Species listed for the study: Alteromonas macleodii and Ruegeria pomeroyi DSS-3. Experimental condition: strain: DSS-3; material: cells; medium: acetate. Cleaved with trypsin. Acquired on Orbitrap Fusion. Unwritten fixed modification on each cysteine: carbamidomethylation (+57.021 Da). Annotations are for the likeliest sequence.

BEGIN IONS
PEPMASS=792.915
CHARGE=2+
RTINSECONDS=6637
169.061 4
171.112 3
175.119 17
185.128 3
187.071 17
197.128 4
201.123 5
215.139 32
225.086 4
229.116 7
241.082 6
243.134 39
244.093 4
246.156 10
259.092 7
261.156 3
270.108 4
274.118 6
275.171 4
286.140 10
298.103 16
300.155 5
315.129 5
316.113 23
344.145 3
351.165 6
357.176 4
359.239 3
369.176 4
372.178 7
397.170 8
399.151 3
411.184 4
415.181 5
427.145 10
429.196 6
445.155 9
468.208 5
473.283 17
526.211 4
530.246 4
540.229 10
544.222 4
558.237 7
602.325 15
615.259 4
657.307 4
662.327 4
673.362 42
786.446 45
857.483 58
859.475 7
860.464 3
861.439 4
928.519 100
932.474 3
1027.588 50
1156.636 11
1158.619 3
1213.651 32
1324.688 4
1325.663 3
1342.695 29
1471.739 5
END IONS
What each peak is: 175.119 y1 +R | 246.156 y2 +A | 359.239 y3 +L | 473.283 y4 +N | 602.325 y5 +E | 673.362 y6 +A | 786.446 y7 +L | 857.483 y8 +A | 928.519 y9 +A | 1027.588 y10 +V | 1156.636 y11 +E | 1213.651 y12 +G | 1342.695 y13 +E | 1471.739 y14 +E | 243.134 b2 +IE | 372.178 b3 +E | 429.196 b4 +G | 558.237 b5 +E | 657.307 b6 +V | 1324.688 y13-H2O | 1325.663 y13-NH3 | 411.184 b4-H2O | 540.229 b5-H2O | 215.139 a2 | 530.246 a5 | 169.061 internal EG-H2O | 171.112 internal VA | 185.128 internal AL | 187.071 internal EG | 201.123 internal EV-CO | 229.116 internal EV | 241.082 internal EE-H2O | 244.093 internal EN | 259.092 internal EE | 286.140 internal GEV | 298.103 internal EEG-H2O | 300.155 internal EVA | 315.129 internal AEN | 316.113 internal EEG | 357.176 internal ENL | 415.181 internal EGEV | 445.155 internal EEGE
Candidate: IEEGEVAALAENLAR
Probability: 0.99
Modifications: none
Calculated monoisotopic mass: 1583.8155 Da
Backbone bonds with an ion: 14 of 14
From protein: Uncharacterized protein (SPO1805, Q5LSG3)
Protein positions: 71-85
Protein's organism: Ruegeria pomeroyi
Measured neutral mass: 1583.815 Da